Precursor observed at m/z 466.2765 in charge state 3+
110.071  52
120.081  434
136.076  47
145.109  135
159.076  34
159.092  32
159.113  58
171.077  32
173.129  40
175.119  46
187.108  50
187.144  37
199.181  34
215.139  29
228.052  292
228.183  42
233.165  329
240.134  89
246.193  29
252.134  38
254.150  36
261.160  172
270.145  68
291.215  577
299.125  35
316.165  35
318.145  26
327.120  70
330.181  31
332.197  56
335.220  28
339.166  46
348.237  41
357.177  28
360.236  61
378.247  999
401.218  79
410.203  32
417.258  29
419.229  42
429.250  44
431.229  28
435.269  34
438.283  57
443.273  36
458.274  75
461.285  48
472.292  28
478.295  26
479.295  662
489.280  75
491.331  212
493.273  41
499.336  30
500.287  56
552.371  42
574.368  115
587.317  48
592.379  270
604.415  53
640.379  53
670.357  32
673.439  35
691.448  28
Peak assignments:
m/z 291.215: y1
m/z 378.247: y2
m/z 479.295: y3
m/z 592.379: y4
m/z 691.448: y5
m/z 417.258: y11+++
m/z 261.160: b2
m/z 332.197: b3
m/z 419.229: b4
m/z 360.236: y2-H2O
m/z 461.285: y3-H2O
m/z 574.368: y4-H2O
m/z 673.439: y5-H2O
m/z 401.218: b4-H2O
m/z 500.287: b5-H2O
m/z 587.317: b6-H2O
m/z 233.165: a2
m/z 159.076: internal-AS
m/z 159.113: internal-SV-CO
m/z 187.108: internal-SV
m/z 187.144: internal-LT-CO
m/z 215.139: internal-LT
m/z 120.081: immonium F
m/z 145.109: whole tag
Proposed sequence: FLASVSTVLTSK(itraq4) (50%); alternatively FIASVSTVLTSK(itraq4) (50%)

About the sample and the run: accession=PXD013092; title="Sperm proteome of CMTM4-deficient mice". Material from Mus musculus was analysed. Sample details: material: sperm; itraq mix: Cmtm4 knockout and wild type. Digestion: trypsin. Source instrument: Q Exactive.